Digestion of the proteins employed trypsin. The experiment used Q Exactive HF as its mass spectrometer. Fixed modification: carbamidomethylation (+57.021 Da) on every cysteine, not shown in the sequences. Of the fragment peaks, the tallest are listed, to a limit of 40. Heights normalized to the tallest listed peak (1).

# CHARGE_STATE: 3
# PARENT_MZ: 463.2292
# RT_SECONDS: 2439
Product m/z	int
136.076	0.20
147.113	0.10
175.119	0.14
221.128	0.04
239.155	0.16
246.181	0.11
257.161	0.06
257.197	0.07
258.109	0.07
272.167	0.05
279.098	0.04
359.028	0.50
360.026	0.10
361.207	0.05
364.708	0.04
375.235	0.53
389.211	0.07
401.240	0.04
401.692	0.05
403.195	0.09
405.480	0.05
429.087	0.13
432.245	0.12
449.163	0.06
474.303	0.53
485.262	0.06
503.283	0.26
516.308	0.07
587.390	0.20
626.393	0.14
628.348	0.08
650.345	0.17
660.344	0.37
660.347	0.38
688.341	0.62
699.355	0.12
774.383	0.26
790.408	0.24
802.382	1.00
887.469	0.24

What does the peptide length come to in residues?
A total of 13 residues.

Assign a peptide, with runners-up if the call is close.
YDSTLGTFAADVK 99%

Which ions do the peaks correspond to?
136.076 → Y immonium
147.113 → y1
246.181 → y2
279.098 → b2
361.207 → y3
432.245 → y4
449.163 → b4-H2O
503.283 → y5
650.345 → y6
790.408 → y8-H2O

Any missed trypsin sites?
None were missed.

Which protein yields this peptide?
Glyceraldehyde-3-phosphate dehydrogenase A, chloroplastic (GAPA, P50362), residues 84 to 96.

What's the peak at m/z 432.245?
m/z 432.245 corresponds to y4, i.e. the last 4 residues (ADVK), charge 1+.

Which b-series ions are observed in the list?
b2.